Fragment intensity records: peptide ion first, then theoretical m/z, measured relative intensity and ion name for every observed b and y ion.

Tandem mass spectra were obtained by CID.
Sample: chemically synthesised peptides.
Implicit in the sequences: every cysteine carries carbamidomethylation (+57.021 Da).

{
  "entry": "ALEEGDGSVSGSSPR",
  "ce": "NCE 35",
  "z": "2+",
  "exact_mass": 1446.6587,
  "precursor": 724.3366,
  "mz": [272.172, 314.171, 345.182, 359.204, 417.209, 443.214, 446.236, 474.723, 500.235, 503.233, 503.257, 567.755, 590.289, 615.262, 632.276, 672.284, 689.358, 759.316, 776.390, 833.411, 858.384, 945.416, 948.438, 1002.437, 1005.460, 1089.469, 1134.502, 1176.501, 1263.545, 1273.554],
  "intensity": [219, 85, 24, 266, 22, 167, 136, 33, 114, 463, 463, 191, 999, 207, 529, 145, 552, 101, 346, 282, 222, 174, 586, 56, 802, 139, 398, 205, 103, 22],
  "ion": ["y2", "b3", "y7²⁺", "y3", "y9²⁺", "b4", "y4", "y10²⁺", "b5", "y11²⁺", "y5", "y12²⁺", "y6", "b6", "y13²⁺", "b7", "y7", "b8", "y8", "y9", "b9", "b10", "y10", "b11", "y11", "b12", "y12", "b13", "y13", "b14"]
}

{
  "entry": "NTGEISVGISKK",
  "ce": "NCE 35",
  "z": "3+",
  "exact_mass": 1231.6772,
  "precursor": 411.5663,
  "mz": [138.108, 147.113, 181.624, 216.098, 238.166, 266.676, 273.119, 275.208, 316.211, 359.727, 362.240, 402.162, 416.269, 475.324, 480.790, 509.301, 515.246, 532.345, 543.793, 559.824, 602.278, 631.414, 701.346, 718.446, 758.368, 831.530, 871.452, 958.484, 960.572, 1017.594],
  "intensity": [3, 17, 5, 122, 18, 123, 4, 7, 75, 69, 75, 80, 48, 43, 54, 999, 20, 276, 31, 280, 4, 17, 1, 8, 1, 1, 2, 1, 1, 1],
  "ion": ["y2²⁺", "y1", "y3²⁺", "b2", "y4²⁺", "y5²⁺", "b3", "y2", "y6²⁺", "y7²⁺", "y3", "b4", "y8²⁺", "y4", "y9²⁺", "y10²⁺", "b5", "y5", "b11²⁺", "y11²⁺", "b6", "y6", "b7", "y7", "b8", "y8", "b9", "b10", "y9", "y10"]
}

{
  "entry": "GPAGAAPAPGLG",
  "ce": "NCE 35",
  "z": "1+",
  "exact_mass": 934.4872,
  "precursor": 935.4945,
  "mz": [283.140, 343.198, 354.177, 414.235, 425.214, 511.287, 522.267, 582.325, 593.304, 653.362, 690.357, 710.383, 747.378, 781.420, 860.462, 878.473],
  "intensity": [5, 637, 32, 20, 140, 999, 132, 284, 933, 18, 33, 56, 102, 34, 736, 18],
  "ion": ["b4", "y4", "b5", "y5", "b6", "y6", "b7", "y7", "b8", "y8", "b9", "y9", "b10", "y10", "b11", "y11"]
}

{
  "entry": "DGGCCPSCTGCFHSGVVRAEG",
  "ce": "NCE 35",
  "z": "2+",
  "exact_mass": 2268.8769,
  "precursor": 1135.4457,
  "mz": [390.108, 432.220, 531.289, 550.138, 630.357, 647.191, 687.378, 734.223, 748.744, 768.838, 774.410, 792.260, 812.354, 860.880, 870.305, 894.254, 911.469, 919.839, 940.895, 995.302, 997.890, 1020.911, 1033.408, 1049.422, 1052.323, 1058.538, 1077.932, 1097.930],
  "intensity": [12, 52, 71, 16, 21, 6, 107, 11, 4, 16, 292, 6, 16, 203, 3, 47, 217, 6, 104, 21, 126, 94, 66, 143, 15, 101, 999, 222],
  "ion": ["b4", "y4", "y5", "b5", "y6", "b6", "y7", "b7", "b13²⁺", "y14²⁺", "y8", "b14²⁺", "y15²⁺", "y16²⁺", "b16²⁺", "b8", "y9", "b17²⁺", "y17²⁺", "b9", "b18²⁺", "y18²⁺", "b19²⁺", "y19²⁺", "b10", "y10", "y20²⁺", "b20²⁺"]
}

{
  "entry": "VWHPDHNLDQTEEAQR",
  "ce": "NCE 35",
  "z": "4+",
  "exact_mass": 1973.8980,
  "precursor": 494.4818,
  "mz": [152.092, 175.119, 212.111, 252.132, 258.122, 286.155, 296.137, 303.178, 316.654, 318.150, 333.831, 367.177, 372.174, 374.215, 386.680, 414.860, 423.214, 431.207, 443.701, 448.542, 485.887, 488.720, 503.257, 518.238, 520.267, 534.571, 545.262, 558.250, 600.936, 621.786, 625.951, 632.300, 635.294, 672.310, 728.327, 733.348, 736.831, 772.353, 801.353, 836.871, 861.406, 938.422, 999.480],
  "intensity": [1, 11, 1, 11, 8, 26, 1, 25, 14, 2, 2, 14, 2, 78, 7, 12, 15, 2, 12, 59, 999, 97, 220, 7, 4, 82, 1, 100, 5, 40, 10, 59, 10, 48, 16, 2, 58, 3, 12, 1, 3, 1, 1],
  "ion": ["y2²⁺", "y1", "b3²⁺", "y4²⁺", "b6³⁺", "b2", "b7³⁺", "y2", "y5²⁺", "b5²⁺", "b8³⁺", "y6²⁺", "b9³⁺", "y3", "b6²⁺", "b10³⁺", "b3", "y7²⁺", "b7²⁺", "b11³⁺", "y12³⁺", "y8²⁺", "y4", "y13³⁺", "b4", "b13³⁺", "y9²⁺", "b14³⁺", "b15³⁺", "b10²⁺", "y15³⁺", "y5", "b5", "b11²⁺", "y12²⁺", "y6", "b12²⁺", "b6", "b13²⁺", "b14²⁺", "y7", "y15²⁺", "b8"]
}

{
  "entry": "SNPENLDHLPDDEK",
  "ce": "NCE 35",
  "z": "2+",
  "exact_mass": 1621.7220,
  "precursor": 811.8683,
  "mz": [276.155, 299.135, 391.182, 427.206, 428.178, 454.199, 506.209, 541.262, 542.221, 598.283, 603.262, 616.781, 655.305, 662.804, 674.294, 711.331, 716.346, 738.815, 768.352, 770.332, 853.405, 907.390, 968.432, 1020.474, 1081.516, 1117.527, 1195.559, 1232.554, 1324.602, 1347.581, 1421.654, 1476.624],
  "intensity": [84, 2, 61, 1, 7, 14, 21, 1, 8, 31, 438, 1, 35, 6, 3, 999, 115, 5, 24, 30, 123, 99, 121, 358, 57, 9, 82, 67, 15, 236, 52, 29],
  "ion": ["y2", "b3", "y3", "y7²⁺", "b4", "b8²⁺", "y4", "y9²⁺", "b5", "y10²⁺", "y5", "b11²⁺", "b6", "y11²⁺", "b12²⁺", "y12²⁺", "y6", "b13²⁺", "y13²⁺", "b7", "y7", "b8", "y8", "b9", "y9", "b10", "y10", "b11", "y11", "b12", "y12", "b13"]
}